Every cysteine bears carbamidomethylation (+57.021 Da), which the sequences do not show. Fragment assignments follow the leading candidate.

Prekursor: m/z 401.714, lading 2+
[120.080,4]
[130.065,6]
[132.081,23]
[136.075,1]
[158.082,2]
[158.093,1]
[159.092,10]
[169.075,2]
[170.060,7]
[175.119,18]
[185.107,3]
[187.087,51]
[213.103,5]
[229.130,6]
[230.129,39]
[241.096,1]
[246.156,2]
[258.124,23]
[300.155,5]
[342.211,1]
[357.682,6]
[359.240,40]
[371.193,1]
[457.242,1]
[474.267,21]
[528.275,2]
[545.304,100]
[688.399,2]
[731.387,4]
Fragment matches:
y1 +R: 175.119
y2 +A: 246.156
y3 +L: 359.240
y4 +D: 474.267
y5 +A: 545.304
y6 +W: 731.387
b2 +AW: 258.124
y1-NH3: 158.093
y2-NH3: 229.130
y3-NH3: 342.211
y4-NH3: 457.242
y5-NH3: 528.275
y6-NH3++: 357.682
a2: 230.129
internal ADL: 300.155
internal ADLA: 371.193
Imm-W: 159.092
Peptide call: AWADLAR
Confidence: 99%
Competing matches: none
Mods: none
Molecular formula: C36H55N11O10
Theoretical neutral mass: 801.4133 Da
Matched intensity: 72%
Backbone bonds with an ion: 6 of 6
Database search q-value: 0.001
From protein: Podocan (PODN, A0A8C0MCL0)
Protein positions: 548-554
Taxon: Canis lupus
Order not fixed by the main ion series: none

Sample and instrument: The sample analysed here came from Canis lupus familiaris. Sample conditions: strain: MDCK; material: small extracellular vesicles (100,000 g pellet) from conditioned medium; medium: culture medium without fetal bovine serum. Enzymatic digestion was performed using trypsin. Run on Q Exactive.